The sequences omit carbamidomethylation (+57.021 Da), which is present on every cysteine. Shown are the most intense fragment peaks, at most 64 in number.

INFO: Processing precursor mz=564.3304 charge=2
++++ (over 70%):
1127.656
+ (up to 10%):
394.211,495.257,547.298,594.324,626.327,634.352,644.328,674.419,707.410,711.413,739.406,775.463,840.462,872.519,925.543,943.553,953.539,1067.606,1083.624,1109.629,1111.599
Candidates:
- [Formyl]-RAPTTALTLR	0.40
Labelled peaks: 674.419 = y(6), 775.463 = y(7) +T, 872.519 = y(8) +P, 943.553 = y(9) +A, 626.327 = b(6), 739.406 = b(7) +L, 840.462 = b(8) +T, 953.539 = b(9) +L, 925.543 = y(9)-H2O, 711.413 = a(7), 1127.656 = parent

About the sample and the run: Origin (species): Mus musculus. The sample: extract: BONCAT-labelled protein enrichment (DBCO beads). The protease here was trypsin. Mass spectrometer: timsTOF Pro.